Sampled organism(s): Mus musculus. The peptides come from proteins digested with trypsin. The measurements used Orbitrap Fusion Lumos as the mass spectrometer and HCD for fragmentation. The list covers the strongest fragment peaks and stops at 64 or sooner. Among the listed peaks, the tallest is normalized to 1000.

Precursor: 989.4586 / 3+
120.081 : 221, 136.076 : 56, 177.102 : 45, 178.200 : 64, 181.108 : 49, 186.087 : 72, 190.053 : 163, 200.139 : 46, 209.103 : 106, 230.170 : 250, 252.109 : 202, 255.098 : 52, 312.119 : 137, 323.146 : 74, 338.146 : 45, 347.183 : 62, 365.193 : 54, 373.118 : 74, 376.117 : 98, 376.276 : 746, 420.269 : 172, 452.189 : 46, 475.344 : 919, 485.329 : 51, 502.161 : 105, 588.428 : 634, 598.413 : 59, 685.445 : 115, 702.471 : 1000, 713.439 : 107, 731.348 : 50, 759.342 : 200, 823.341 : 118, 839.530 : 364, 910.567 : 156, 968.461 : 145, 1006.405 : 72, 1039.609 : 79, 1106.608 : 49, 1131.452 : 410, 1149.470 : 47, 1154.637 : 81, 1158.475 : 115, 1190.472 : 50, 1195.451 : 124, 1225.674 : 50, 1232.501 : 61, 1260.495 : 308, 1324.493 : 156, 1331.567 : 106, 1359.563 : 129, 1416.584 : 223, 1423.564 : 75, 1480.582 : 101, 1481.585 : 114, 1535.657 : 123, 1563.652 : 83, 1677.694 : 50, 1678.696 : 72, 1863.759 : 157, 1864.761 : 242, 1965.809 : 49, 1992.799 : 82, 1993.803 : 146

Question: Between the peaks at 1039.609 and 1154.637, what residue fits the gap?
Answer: Gap: 115.028 | Match: aspartate (D) | Residue mass: 115.027

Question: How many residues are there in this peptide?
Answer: The peptide has 23 residues.

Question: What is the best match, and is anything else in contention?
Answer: (ac)-M(ox)EGYQRPC(cam)DEVGFNADEAHNIVK(tmt)
Probability correct: 99%
Lower-ranked matches: -

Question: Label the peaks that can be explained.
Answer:
F immonium	120.081
Y immonium	136.076
int AH-CO	181.108
int NA	186.087
b1	190.053
int AH	209.103
whole tag	230.170
int HN	252.109
b2-CH4SO	255.098
b3-CH4SO	312.119
int AHN	323.146
int EAH	338.146
int HNI	365.193
int PC(cam)D	373.118
b3	376.117
y1	376.276
y5(2+)	420.269
b7-NH3(2+)	452.189
y2	475.344
int PC(cam)DE	502.161
y3	588.428
y4-NH3	685.445
y4	702.471
b6-CH4SO	759.342
b6	823.341
y5	839.530
y6	910.567
y7	1039.609
b9-CH4SO	1131.452
y8	1154.637
b9	1195.451
y9	1225.674
b10-CH4SO	1260.495
b10	1324.493
b11-CH4SO	1359.563
b12-CH4SO	1416.584
b11	1423.564
b12	1480.582
b12+i	1481.585
b13-CH4SO	1563.652
b14-CH4SO	1677.694
b14-CH4SO+i	1678.696
b16-CH4SO	1863.759
b16-CH4SO+i	1864.761
b17-CH4SO	1992.799
b17-CH4SO+i	1993.803

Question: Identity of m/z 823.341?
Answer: Identity of m/z 823.341: b6 - the first 6 residues (MEGYQR), charge 1+.

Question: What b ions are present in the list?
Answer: b1, b3, b6, b9, b10, b11 and b12.

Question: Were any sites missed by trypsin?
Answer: No missed sites.